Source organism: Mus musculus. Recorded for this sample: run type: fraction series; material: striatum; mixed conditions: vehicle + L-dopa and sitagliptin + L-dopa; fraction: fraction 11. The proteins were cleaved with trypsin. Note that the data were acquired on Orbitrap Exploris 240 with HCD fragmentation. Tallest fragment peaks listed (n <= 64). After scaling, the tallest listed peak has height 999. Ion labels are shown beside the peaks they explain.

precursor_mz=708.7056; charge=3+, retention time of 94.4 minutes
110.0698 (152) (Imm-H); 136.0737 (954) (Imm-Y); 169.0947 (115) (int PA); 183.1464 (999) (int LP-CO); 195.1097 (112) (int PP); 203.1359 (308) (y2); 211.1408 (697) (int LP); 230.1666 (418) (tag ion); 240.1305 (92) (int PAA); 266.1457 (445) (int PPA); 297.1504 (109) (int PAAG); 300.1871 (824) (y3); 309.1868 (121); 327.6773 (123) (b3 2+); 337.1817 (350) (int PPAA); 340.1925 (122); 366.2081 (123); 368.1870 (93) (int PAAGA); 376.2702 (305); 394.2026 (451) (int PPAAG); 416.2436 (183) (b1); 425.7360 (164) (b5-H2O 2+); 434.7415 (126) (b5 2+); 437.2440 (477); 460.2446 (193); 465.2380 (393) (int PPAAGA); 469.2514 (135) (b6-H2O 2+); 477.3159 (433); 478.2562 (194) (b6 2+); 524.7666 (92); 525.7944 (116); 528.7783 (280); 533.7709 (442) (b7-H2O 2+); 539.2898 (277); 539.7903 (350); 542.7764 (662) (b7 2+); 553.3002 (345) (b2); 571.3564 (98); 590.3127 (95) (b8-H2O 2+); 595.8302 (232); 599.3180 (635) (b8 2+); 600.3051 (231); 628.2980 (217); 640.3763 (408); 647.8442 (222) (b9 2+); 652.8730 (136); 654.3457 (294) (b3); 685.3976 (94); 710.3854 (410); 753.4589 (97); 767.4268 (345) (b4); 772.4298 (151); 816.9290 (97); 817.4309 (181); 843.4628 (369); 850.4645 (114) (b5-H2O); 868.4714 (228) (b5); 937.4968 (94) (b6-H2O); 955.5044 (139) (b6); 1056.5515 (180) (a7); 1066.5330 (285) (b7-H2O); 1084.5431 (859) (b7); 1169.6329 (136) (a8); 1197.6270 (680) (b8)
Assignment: (tmt)-WHTLTSELPPAAGAYPLA 99%
Modifications: a TMT 6/10/11-plex tag on the N-terminus
Formula: C97[13C]4H151N22[15N]O27
Calculated monoisotopic mass: 2123.1254 Da
Mass error: -14.3 ppm
Precursor neutral mass: 2123.095 Da
Residues the ladder does not order: P10-Y15, L17-A18